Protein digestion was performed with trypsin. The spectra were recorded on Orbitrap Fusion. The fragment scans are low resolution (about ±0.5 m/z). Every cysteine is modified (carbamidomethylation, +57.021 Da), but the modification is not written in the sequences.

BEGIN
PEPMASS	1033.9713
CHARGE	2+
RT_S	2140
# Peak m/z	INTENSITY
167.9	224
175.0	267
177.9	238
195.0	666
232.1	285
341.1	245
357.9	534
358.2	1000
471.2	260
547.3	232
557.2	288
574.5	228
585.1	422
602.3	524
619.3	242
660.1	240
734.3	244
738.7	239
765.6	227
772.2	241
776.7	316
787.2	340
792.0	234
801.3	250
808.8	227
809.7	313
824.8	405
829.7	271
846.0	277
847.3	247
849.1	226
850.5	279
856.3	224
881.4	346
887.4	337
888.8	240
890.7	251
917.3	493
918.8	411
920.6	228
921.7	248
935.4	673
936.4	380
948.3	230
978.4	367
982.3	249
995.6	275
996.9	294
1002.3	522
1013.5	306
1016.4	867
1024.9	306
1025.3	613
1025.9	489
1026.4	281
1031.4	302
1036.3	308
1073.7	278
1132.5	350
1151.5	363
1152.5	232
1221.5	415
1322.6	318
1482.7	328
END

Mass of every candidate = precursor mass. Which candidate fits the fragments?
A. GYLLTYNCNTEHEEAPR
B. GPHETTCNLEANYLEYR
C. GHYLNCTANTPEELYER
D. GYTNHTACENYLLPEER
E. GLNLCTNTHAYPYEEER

GHYLNCTANTPEELYER, choice C. Compare the matched b and y ions: 3 for A, 3 for B, 15 for C, 3 for D and 1 for E.

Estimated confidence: 99%
Ions assigned: y1 (175.0) | b2 (195.0) | b3 (358.2) | b4 (471.2) | a5 (557.2) | b5 (585.1) | b8 (917.3) | y7 (935.4) | y7 isotope (936.4) | b9-H2O (1013.5) | precursor-H2O²⁺ (1025.3) | b9 (1031.4) | y8 (1036.3) | b10 (1132.5) | y10 (1221.5) | y11 (1322.6) | y12 (1482.7)